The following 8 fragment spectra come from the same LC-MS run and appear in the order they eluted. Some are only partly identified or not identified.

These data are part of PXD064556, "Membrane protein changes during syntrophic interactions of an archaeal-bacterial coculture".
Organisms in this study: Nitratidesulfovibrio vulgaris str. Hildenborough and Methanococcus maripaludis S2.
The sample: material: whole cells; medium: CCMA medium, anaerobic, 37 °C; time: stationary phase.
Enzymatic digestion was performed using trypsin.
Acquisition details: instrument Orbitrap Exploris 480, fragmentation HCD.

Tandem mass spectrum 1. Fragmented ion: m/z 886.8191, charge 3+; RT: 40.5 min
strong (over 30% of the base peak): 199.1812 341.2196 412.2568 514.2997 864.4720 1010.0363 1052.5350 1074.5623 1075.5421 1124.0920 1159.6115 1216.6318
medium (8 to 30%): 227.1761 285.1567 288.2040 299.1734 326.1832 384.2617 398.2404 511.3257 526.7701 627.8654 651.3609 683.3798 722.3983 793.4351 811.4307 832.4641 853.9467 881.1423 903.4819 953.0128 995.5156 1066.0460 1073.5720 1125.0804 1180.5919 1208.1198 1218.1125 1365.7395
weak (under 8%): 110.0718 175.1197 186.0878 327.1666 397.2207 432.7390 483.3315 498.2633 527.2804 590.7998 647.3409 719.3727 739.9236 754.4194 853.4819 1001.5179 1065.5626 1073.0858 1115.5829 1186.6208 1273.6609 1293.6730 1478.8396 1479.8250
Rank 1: LINAVENVVREQLQGMAAAHPELR (0.99)
Labelled peaks: y(19)++ = 1074.56, y(22)++ = 1216.63, a(2)+ = 199.18, y(20)++ = 1124.09, y(10)+ = 1052.54, y(4)+ = 514.30, y(18)++ = 1010.04, y(21)++ = 1159.61, y(8)+ = 864.47, b(4)+ = 412.26, b(3)+ = 341.22, y(7)+ = 793.44, b(2)+ = 227.18, y(16)++ = 903.48, y(5)+ = 651.36, y(6)+ = 722.40, y(11)+ = 1180.59, y(2)+ = 288.20, y(19)-NH3++ = 1066.05, b(15)++ = 832.46, y(22)-NH3++ = 1208.12, y(15)++ = 853.95, internal INAV = 398.24, y(9)+ = 995.52, parent-NH3+++ = 881.14, y(17)++ = 953.01, internal NAV = 285.16, b(12)++ = 683.38, b(5)+ = 511.33, internal INA = 299.17, y(10)++ = 526.77, a(4)+ = 384.26, y(5)++ = 326.18, internal NA = 186.09, imm. H = 110.07, y(1)+ = 175.12, y(11)++ = 590.80, b(8)+ = 853.48, b(13)+ = 1478.84, y(8)++ = 432.74, y(20)-NH3++ = 1115.58, y(12)++ = 647.34, b(13)++ = 739.92, y(12)+ = 1293.67, y(9)++ = 498.26, b(7)+ = 754.42, a(5)+ = 483.33, y(7)++ = 397.22, y(18)-NH3++ = 1001.52

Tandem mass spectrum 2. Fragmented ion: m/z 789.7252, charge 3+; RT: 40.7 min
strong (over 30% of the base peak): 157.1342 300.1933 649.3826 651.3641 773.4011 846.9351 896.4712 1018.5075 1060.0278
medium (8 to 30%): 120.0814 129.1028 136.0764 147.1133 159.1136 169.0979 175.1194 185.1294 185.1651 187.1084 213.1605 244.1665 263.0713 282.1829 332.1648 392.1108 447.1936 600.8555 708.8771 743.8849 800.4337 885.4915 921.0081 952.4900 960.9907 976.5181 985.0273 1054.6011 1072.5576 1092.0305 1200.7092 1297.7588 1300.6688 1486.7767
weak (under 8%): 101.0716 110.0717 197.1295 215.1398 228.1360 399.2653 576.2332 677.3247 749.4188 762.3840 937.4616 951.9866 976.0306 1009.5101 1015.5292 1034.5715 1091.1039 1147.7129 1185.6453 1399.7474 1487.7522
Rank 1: AIM[Oxidation]DEVFEDFQSMRLPAPVR (0.90)
Labelled peaks: y(14)++ = 846.94, y(15)++ = 896.47, y(17)++ = 1018.51, a(2)+ = 157.13, y(11)++ = 651.36, y(18)-CH4SO++ = 1060.03, y(13)++ = 773.40, y(18)++ = 1092.03, y(16)++ = 960.99, internal PA = 169.10, b(2)+ = 185.13, imm. F = 120.08, internal M[Oxidation]D = 263.07, y(12)++ = 708.88, internal LPA = 282.18, y(1)+ = 175.12, y(16)-H2O++ M+1 = 952.49, b(3)+ = 332.16, b(4)+ = 447.19, b(5)+ = 576.23, internal PV = 197.13, imm. Q = 101.07, y(16)-H2O++ = 951.99, y(17)-H2O++ = 1009.51
Probable second peptide in the scan: SVLVQAGILSVDLPKEVEDEVK, 3+, precursor 789.78. Ions: y(1)+ = 147.11, b(2)+ = 187.11, b(3)+ = 300.19, b(4)+ = 399.27, y(9)+ = 1072.56, y(10)+ = 1185.65, y(11)+ = 1300.67, y(12)+ = 1399.75, y(13)+ = 1486.78

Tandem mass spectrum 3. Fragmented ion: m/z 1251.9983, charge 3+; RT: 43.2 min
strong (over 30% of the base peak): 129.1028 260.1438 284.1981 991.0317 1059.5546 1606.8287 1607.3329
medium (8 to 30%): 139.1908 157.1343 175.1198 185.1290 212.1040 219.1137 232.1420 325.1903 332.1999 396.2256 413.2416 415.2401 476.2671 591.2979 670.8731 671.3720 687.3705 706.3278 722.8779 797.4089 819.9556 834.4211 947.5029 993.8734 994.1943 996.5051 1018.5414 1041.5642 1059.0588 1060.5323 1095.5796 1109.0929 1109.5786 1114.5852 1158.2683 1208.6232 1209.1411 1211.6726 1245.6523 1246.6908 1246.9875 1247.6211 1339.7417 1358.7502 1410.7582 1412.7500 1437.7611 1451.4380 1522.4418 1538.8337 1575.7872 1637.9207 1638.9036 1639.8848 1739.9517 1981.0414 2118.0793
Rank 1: ALVMKPIETQLDAQVPNLAFAEENIAIKDDLMGR (0.90)
Labelled peaks: b(3)+ = 284.20, b(2)+ = 185.13, y(19)++ = 1059.06, y(9)+ = 1018.54, y(7)+ = 834.42, b(4)+ = 415.24, y(4)+ = 476.27, y(10)-NH3+ = 1114.59, internal QVP = 325.19, internal LAF = 332.20, b(30)++ = 1639.88, b(15)+ = 1637.92, y(5)+ = 591.30, a(2)+ = 157.13, y(1)+ = 175.12, y(6)+ = 706.33, y(2)+ = 232.14, internal AQVP = 396.23, y(8)+ = 947.50, y(11)+ = 1245.65, b(14)+ = 1538.83, b(12)+ = 1339.74, b(13)+ = 1410.76

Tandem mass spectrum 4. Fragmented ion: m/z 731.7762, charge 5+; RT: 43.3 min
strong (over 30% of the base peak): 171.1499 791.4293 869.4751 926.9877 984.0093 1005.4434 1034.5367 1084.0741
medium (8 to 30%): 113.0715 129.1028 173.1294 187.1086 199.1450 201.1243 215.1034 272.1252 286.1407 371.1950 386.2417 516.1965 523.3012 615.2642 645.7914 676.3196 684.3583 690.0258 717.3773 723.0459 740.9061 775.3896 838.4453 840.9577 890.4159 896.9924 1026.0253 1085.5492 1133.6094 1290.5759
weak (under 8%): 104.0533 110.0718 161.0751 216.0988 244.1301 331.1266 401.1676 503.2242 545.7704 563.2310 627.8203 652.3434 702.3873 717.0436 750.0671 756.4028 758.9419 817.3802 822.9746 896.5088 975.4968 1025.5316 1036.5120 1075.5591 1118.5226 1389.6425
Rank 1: GMDKMLVDDLGDVVVTNDGVTILREMSVEHPAAK (0.99)
Labelled peaks: y(19)++ = 1034.54, y(14)++ = 791.43, y(18)++ = 984.01, y(16)++ = 869.48, b(9)+ = 1005.44, internal VV-CO = 171.15, y(17)++ = 926.99, y(20)++ = 1084.07, y(4)+ = 386.24, b(12)+ = 1290.58, b(7)+ = 775.39, internal VV = 199.15, b(6)+ = 676.32, y(12)++ = 684.36, internal GDV = 272.13, y(2)-NH3+ = 201.12, y(19)-NH3++ = 1026.03, y(19)+++ = 690.03, b(12)++ = 645.79, internal GDVV = 371.20, y(20)+++ = 723.05, y(1)-H2O+ = 129.10, y(15)++ = 840.96, y(21)++ = 1133.61, y(13)++ = 740.91, internal SV = 187.11, b(8)+ = 890.42, y(5)+ = 523.30, y(8)+ = 838.45, internal VD = 215.10, internal DLG = 286.14, internal TN = 216.10, y(19)-H2O++ = 1025.53, internal TND = 331.13, b(5)+ = 563.23, y(18)-NH3++ = 975.50, b(13)+ = 1389.64, b(9)++ = 503.22, a(2)+ = 161.08, imm. M = 104.05, internal DK = 244.13, internal DDLG = 401.17, y(20)-NH3++ = 1075.56, y(6)+ = 652.34, y(11)++ = 627.82, b(10)+ = 1118.52, imm. H = 110.07

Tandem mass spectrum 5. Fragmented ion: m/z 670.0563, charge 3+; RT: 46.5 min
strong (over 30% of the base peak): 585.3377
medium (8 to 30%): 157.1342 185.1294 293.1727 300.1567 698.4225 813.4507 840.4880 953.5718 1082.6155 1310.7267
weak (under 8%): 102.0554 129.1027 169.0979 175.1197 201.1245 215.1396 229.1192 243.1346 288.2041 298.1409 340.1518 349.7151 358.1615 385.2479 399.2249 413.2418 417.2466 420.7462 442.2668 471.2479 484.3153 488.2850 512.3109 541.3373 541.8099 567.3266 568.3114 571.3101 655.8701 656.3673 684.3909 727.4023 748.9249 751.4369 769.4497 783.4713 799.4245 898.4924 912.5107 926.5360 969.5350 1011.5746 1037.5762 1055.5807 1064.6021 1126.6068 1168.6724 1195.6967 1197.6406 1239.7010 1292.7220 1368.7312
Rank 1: LADLVKEALELDIPAELR (0.99)
Labelled peaks: y(5)+ = 585.34, y(5)++ = 293.17, y(7)+ = 813.45, y(6)+ = 698.42, b(12)+ = 1310.73, b(3)+ = 300.16, b(10)+ = 1082.62, a(2)+ = 157.13, b(8)+ = 840.49, b(2)+ = 185.13, b(9)+ = 953.57, y(2)+ = 288.20, y(8)+ = 926.54, y(4)+ = 488.29, b(5)+ = 512.31, b(7)+ = 769.45, b(4)+ = 413.24, internal DL = 229.12, y(9)+ = 1055.58, y(5)-NH3+ = 568.31, imm. E = 102.06, internal DL-CO = 201.12, y(1)+ = 175.12, a(4)+ = 385.25, internal KEAL = 442.27, y(16)++ = 912.51, internal ADLV = 399.22, internal ELD-H2O = 340.15, y(3)+ = 417.25, b(10)++ = 541.81, internal ELD = 358.16, a(5)+ = 484.32, internal PAE = 298.14, y(6)++ = 349.72, y(13)++ = 748.92, internal LE = 243.13, internal LELD = 471.25, y(11)+ = 1239.70, y(10)+ = 1168.67, b(7)-H2O+ = 751.44, b(8)++ = 420.75, internal LE-CO = 215.14, b(12)++ = 655.87, b(11)+ = 1195.70, internal PA = 169.10, y(5)-H2O+ = 567.33, b(10)-H2O+ = 1064.60, b(12)-H2O+ = 1292.72, y(9)-H2O+ = 1037.58

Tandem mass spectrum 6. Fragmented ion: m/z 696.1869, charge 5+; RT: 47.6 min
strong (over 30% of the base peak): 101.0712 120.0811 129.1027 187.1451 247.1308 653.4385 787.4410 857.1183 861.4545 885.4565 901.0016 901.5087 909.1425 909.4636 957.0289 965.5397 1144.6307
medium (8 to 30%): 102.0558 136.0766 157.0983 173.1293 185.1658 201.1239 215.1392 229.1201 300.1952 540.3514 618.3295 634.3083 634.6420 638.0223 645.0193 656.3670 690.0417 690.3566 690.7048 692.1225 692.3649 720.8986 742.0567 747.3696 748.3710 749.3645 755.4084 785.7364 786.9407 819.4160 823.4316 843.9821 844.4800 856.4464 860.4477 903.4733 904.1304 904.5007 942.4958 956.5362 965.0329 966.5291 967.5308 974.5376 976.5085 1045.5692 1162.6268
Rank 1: KAVLQLVASNEGKGQALDDVAEEIENILREPK (0.55)
Labelled peaks: y(1)-H2O+ = 129.10, y(15)++ = 885.46, b(6)+ = 653.44, imm. Q = 101.07, y(25)+++ = 909.14, y(12)++ = 720.90, y(23)+++ = 856.45, b(21)-H2O++ = 1045.57, b(5)+ = 540.35, imm. E = 102.06, y(21)++ = 1162.63, y(14)-NH3++ = 819.42

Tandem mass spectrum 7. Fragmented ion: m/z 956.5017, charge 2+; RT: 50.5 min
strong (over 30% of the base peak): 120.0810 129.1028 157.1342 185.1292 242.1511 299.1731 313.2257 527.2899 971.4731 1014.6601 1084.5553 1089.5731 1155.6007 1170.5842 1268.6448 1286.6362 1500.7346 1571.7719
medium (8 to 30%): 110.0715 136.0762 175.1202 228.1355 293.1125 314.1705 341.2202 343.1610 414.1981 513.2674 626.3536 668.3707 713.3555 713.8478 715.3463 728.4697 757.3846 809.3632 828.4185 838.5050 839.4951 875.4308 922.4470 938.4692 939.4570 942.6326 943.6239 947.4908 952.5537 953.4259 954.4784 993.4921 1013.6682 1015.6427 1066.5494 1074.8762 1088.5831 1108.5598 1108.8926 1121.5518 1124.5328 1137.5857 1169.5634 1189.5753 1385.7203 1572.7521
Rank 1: IAGVADVMALGMDM[Oxidation]FKVK (0.95); or IAGVADVMALGM[Oxidation]DMFKVK (0.05)
Labelled peaks under the best match: y(1)-H2O+ = 129.10, y(11)+ = 1286.64, y(8)+ = 971.47, b(2)+ = 185.13, b(3)+ = 242.15, y(10)+ = 1155.60, a(2)+ = 157.13, y(9)+ = 1084.56, a(4)+ = 313.23, y(14)+ = 1571.77, imm. F = 120.08, y(13)+ = 1500.73, b(6)+ = 527.29, internal AGVA = 299.17, b(4)+ = 341.22, parent-H2O++ = 947.49, y(10)-H2O+ = 1137.59, y(9)-H2O+ = 1066.55, b(7)+ = 626.35, internal AGV = 228.14, internal GVAD = 343.16

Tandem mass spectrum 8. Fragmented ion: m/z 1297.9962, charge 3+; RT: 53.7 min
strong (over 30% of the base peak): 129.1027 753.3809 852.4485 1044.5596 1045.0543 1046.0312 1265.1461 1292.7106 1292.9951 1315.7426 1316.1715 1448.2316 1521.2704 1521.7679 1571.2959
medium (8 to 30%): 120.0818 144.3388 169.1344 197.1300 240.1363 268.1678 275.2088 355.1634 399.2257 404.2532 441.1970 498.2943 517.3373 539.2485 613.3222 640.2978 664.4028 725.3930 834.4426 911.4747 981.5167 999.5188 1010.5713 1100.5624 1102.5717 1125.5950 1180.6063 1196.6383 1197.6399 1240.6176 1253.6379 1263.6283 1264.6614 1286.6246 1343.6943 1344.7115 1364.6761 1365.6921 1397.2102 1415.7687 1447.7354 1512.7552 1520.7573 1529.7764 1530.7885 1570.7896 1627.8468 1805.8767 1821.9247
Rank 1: [Gln->pyro-Glu]-QKDPSTLVFTYTPVEDPAVYKDAFADFQAFLEKK (0.99)
Labelled peaks: y(18)++ M+1 = 1045.05, b(8)+ = 852.45, y(18)++ = 1044.56, b(7)+ = 753.38, y(1)-H2O+ = 129.10, y(22)++ = 1264.66, b(9)+ = 999.52, y(8)+ = 1010.57, internal PVED = 441.20, b(6)+ = 640.30, y(2)+ = 275.21, internal PSTLV = 498.29, y(10)+ M+1 = 1197.64, b(3)+ = 355.16, y(10)+ = 1196.64, y(13)+ M+1 = 1530.79, b(2)+ = 240.14, b(8)-H2O+ = 834.44, b(5)+ = 539.25, y(4)+ = 517.34, y(13)+ = 1529.78, b(10)+ = 1100.56, b(12)+ = 1364.68, y(3)+ = 404.25, y(5)+ = 664.40, y(13)-NH3+ = 1512.76, y(9)+ = 1125.60, b(11)+ = 1263.63, imm. F = 120.08, internal PSTL = 399.23, b(9)-H2O+ = 981.52, internal PAV = 268.17, y(26)++ = 1520.76, y(11)+ = 1343.69